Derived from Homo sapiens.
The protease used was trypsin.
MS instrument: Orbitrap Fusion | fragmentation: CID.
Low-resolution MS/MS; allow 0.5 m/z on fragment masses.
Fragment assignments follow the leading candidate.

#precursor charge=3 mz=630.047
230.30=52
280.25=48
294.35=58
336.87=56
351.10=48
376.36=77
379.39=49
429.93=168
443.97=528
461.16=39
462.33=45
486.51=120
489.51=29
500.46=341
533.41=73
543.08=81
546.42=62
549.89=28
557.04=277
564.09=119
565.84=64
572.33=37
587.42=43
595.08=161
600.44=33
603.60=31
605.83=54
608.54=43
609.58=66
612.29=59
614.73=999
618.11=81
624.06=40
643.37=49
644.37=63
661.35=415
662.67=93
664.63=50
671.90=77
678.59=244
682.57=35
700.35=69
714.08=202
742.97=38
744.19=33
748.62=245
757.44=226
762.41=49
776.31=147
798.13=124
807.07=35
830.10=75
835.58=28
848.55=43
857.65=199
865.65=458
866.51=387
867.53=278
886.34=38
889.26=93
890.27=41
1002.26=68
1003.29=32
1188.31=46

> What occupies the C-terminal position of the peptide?
It is arginine (R).

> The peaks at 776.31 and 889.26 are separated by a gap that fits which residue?
The difference is 112.95, which corresponds to leucine or isoleucine (L/I), residue mass 113.08.

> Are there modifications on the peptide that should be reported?
Yes (a TMT 6/10/11-plex tag on the N-terminus and a TMT 6/10/11-plex tag on K1).

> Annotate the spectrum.
* 614.73 = b7++
* 443.97 = b4++
* 661.35 = y6
* 500.46 = b5++
* 557.04 = b6++
* 748.62 = b10-H2O++
* 678.59 = b8++
* 757.44 = b3 or b10++
* 714.08 = b9++
* 857.65 = b12++
* 595.08 = y11++
* 776.31 = y7
* 798.13 = b11-H2O++
* 889.26 = y8
* 533.41 = y5
* 700.35 = b2
* 294.35 = b1++
* 462.33 = y4
* 587.42 = b1
* 890.27 = y8 isotope
* 807.07 = b11++

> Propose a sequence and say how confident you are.
[TMT6plex]-K[TMT6plex]IGELLDQASVTR - near certain